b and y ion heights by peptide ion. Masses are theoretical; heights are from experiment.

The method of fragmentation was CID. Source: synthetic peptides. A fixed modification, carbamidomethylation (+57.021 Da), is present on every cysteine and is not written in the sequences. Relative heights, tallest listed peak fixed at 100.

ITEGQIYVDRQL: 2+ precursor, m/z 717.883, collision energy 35
[215.139,2.0%] (b(2)), [260.160,3.0%] (y(2)), [344.182,2.0%] (b(3)), [401.203,2.0%] (b(4)), [416.262,18.0%] (y(3))
[453.756,1.0%] (y(7) 2+), [529.262,13.0%] (b(5)), [531.289,51.0%] (y(4)), [546.296,6.0%] (y(9) 2+), [588.306,7.0%] (b(10) 2+)
[610.817,14.0%] (y(10) 2+), [630.357,41.0%] (y(5)), [642.346,30.0%] (b(6)), [652.336,58.0%] (b(11) 2+), [661.341,18.0%] (y(11) 2+)
[793.420,100.0%] (y(6)), [805.409,12.0%] (b(7)), [904.477,18.0%] (b(8)), [906.504,39.0%] (y(7)), [1019.504,13.0%] (b(9))
[1034.563,6.0%] (y(8)), [1091.584,22.0%] (y(9)), [1175.605,19.0%] (b(10)), [1220.627,11.0%] (y(10)), [1321.675,2.0%] (y(11))

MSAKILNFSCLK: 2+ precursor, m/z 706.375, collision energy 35
[260.197,3.0%] (y(2)), [290.117,3.0%] (b(3)), [418.212,13.0%] (b(4)), [420.228,7.0%] (y(3)), [453.249,2.0%] (b(8) 2+)
[496.765,2.0%] (b(9) 2+), [497.773,1.0%] (y(8) 2+), [507.260,17.0%] (y(4)), [531.296,36.0%] (b(5)), [561.821,20.0%] (y(9) 2+)
[576.781,2.0%] (b(10) 2+), [597.339,31.0%] (y(10) 2+), [633.323,3.0%] (b(11) 2+), [640.855,22.0%] (y(11) 2+), [644.380,21.0%] (b(6))
[654.328,19.0%] (y(5)), [758.423,6.0%] (b(7)), [768.371,43.0%] (y(6)), [881.455,100.0%] (y(7)), [905.491,7.0%] (b(8))
[992.523,5.0%] (b(9)), [994.539,73.0%] (y(8)), [1122.634,6.0%] (y(9)), [1152.554,5.0%] (b(10)), [1193.671,3.0%] (y(10))
[1265.638,9.0%] (b(11)), [1280.703,2.0%] (y(11))

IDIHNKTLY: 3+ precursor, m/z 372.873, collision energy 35
[182.081,6.0%] (y(1)), [229.118,6.0%] (b(2)), [240.134,3.0%] (b(4) 2+), [295.165,2.0%] (y(2)), [361.203,3.0%] (b(6) 2+)
[388.208,11.0%] (y(6) 2+), [396.213,17.0%] (y(3)), [411.727,8.0%] (b(7) 2+), [444.751,38.0%] (y(7) 2+), [468.269,10.0%] (b(8) 2+)
[479.261,2.0%] (b(4)), [502.264,100.0%] (y(8) 2+), [638.351,4.0%] (y(5)), [822.447,3.0%] (b(7))

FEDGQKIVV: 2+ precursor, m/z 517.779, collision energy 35
[217.155,13.0%] (y(2)), [277.118,15.0%] (b(2)), [392.145,5.0%] (b(3)), [409.706,14.0%] (b(7) 2+), [444.245,2.0%] (y(8) 2+)
[458.334,6.0%] (y(4)), [459.240,100.0%] (b(8) 2+), [577.225,11.0%] (b(5)), [586.392,1.0%] (y(5)), [643.414,5.0%] (y(6))
[705.320,7.0%] (b(6)), [758.441,27.0%] (y(7)), [818.404,40.0%] (b(7)), [917.473,38.0%] (b(8))

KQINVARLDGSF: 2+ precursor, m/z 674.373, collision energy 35
[253.118,3.0%] (y(2)), [257.161,5.0%] (b(2)), [370.245,9.0%] (b(3)), [425.167,1.0%] (y(4)), [462.293,4.0%] (b(8) 2+)
[484.288,2.0%] (b(4)), [519.806,100.0%] (b(9) 2+), [538.251,5.0%] (y(5)), [548.317,4.0%] (b(10) 2+), [583.356,21.0%] (b(5))
[591.833,51.0%] (b(11) 2+), [610.325,9.0%] (y(11) 2+), [654.393,9.0%] (b(6)), [694.352,9.0%] (y(6)), [765.389,43.0%] (y(7))
[810.494,9.0%] (b(7)), [864.457,15.0%] (y(8)), [923.578,6.0%] (b(8)), [978.500,55.0%] (y(9)), [1038.605,5.0%] (b(9))
[1091.584,62.0%] (y(10)), [1095.627,3.0%] (b(10)), [1182.659,11.0%] (b(11)), [1219.643,43.0%] (y(11))

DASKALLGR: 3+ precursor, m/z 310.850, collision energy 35
[173.116,10.4%] (y(3) 2+), [175.119,3.1%] (y(1)), [187.071,44.8%] (b(2)), [229.658,2.1%] (y(4) 2+), [232.140,27.1%] (y(2))
[274.103,1.0%] (b(3)), [293.663,12.5%] (b(6) 2+), [329.224,2.1%] (y(6) 2+), [345.224,28.1%] (y(3)), [350.205,8.3%] (b(7) 2+)
[372.740,100.0%] (y(7) 2+), [378.716,1.0%] (b(8) 2+), [402.198,1.0%] (b(4)), [408.259,11.5%] (y(8) 2+), [458.309,1.0%] (y(4))
[473.235,3.1%] (b(5)), [529.346,2.1%] (y(5)), [586.320,3.1%] (b(6))